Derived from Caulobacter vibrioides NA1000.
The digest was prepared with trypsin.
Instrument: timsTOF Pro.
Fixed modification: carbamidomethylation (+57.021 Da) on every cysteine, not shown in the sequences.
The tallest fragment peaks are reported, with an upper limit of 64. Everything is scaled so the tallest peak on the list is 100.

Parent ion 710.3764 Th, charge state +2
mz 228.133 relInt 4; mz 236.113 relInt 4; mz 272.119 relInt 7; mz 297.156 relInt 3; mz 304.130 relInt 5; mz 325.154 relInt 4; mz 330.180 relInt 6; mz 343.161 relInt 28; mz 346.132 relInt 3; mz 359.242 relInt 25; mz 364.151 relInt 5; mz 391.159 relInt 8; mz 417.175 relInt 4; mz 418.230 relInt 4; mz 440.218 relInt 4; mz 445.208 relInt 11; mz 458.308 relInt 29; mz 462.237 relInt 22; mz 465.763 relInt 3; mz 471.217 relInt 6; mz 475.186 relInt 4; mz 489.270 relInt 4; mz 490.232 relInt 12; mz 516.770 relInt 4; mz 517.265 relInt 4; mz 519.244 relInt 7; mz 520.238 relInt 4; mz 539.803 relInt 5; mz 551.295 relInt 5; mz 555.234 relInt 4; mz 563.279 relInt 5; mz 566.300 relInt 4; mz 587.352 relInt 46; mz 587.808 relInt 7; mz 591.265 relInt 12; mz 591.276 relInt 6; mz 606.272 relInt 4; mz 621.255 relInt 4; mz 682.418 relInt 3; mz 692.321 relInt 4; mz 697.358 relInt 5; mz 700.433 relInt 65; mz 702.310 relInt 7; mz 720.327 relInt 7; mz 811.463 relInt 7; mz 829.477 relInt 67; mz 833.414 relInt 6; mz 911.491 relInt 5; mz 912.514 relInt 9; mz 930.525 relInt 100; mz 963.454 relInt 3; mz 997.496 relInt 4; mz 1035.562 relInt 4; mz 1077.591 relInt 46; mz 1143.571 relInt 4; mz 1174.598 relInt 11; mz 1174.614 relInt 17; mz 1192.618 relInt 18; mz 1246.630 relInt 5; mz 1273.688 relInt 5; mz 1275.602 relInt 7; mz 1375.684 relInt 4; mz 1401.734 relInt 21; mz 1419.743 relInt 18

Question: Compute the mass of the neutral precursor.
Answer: 1418.738 Da. Working: subtract the proton mass 1.00728 from the m/z, then multiply by 2.

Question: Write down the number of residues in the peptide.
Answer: 13 amino acid residues.

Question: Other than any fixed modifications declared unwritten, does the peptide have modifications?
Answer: No reportable modification.

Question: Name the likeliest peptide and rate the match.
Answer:
1. AGVDFTELEVALR (prob. 99%)

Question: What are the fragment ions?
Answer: 359.242 y3, 458.308 y4, 587.352 y5, 700.433 y6, 829.477 y7, 930.525 y8, 465.763 y8 2+, 1077.591 y9, 1192.618 y10, 228.133 b3, 343.161 b4, 490.232 b5, 591.276 b6, 720.327 b7, 833.414 b8, 682.418 y6-H2O, 811.463 y7-H2O, 912.514 y8-H2O, 1174.614 y10-H2O, 587.808 y10-H2O 2+, 1273.688 y11-H2O, 325.154 b4-H2O, 702.310 b7-H2O, 462.237 a5, 563.279 a6, 692.321 a7, 1419.743 parent, 364.151 internal DFT